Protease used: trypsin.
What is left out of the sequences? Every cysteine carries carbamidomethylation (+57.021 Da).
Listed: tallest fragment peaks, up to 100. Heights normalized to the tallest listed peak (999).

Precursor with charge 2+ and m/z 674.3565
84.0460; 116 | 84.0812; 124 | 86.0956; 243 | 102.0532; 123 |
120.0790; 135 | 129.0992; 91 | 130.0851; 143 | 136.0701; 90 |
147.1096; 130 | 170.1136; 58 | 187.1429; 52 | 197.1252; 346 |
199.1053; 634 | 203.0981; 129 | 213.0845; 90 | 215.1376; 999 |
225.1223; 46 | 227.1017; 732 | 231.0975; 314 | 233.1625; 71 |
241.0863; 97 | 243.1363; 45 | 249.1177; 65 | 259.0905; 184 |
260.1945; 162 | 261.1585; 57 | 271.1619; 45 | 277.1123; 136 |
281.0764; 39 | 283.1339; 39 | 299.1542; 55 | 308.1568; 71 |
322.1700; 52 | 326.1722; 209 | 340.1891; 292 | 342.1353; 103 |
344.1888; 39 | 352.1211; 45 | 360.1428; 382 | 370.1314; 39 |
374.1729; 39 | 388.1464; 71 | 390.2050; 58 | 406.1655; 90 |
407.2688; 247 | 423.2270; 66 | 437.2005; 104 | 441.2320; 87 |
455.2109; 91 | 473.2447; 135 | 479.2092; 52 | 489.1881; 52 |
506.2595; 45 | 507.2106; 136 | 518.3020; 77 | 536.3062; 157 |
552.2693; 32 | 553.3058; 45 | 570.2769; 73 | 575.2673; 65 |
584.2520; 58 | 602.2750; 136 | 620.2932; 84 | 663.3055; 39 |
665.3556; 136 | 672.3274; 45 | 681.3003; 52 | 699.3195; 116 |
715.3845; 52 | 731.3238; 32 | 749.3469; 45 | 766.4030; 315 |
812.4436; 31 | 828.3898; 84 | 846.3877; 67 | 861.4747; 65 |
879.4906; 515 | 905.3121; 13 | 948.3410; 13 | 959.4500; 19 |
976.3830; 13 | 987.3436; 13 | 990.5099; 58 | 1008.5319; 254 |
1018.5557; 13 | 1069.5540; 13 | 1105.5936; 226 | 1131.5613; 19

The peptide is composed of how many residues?
11 residues.

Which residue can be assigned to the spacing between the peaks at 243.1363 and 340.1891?
The separation is 97.0528, consistent with proline (P) at residue mass 97.0528.

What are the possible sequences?
ELPELTEEFIK, 99%

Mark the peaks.
y2 260.19; y3 407.27; y4 536.31; y5 665.36; y6 766.40; y7 879.49; y8 1008.53; y9 1105.59; b2 243.14; b3 340.19; y1-NH3 130.09; y4-H2O 518.30; y7-H2O 861.47; y8-H2O 990.51; b2-H2O 225.12; a1 102.05; a2 215.14; internal-PE-CO 199.11; internal-TE-H2O 213.08; internal-PE 227.10; internal-TE 231.10; internal-FI-CO 233.16; internal-EE-H2O 241.09; internal-EE 259.09; internal-FI 261.16; internal-ELT-H2O 326.17; internal-TEE-H2O 342.14; internal-ELT 344.19; internal-TEE 360.14; internal-EFI 390.21; internal-EEF 406.17; internal-PELT 441.23; internal-TEEF 507.21; internal-PELTE 570.28; internal-PELTEE 699.32; E-H2O immonium 84.05; K-NH3 immonium 84.08; L/I immonium 86.10; F immonium 120.08

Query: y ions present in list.
y2, y3, y4, y5, y6, y7, y8 and y9.

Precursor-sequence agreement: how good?
The calculated m/z is 674.3558, so the error is +1.1 ppm.

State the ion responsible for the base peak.
The signal at m/z 215.1376 is annotated a2: the first 2 residues (EL), charge 1+, minus CO.

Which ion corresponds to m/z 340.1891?
That peak, m/z 340.1891, is b3: the first 3 residues (ELP), charge 1+.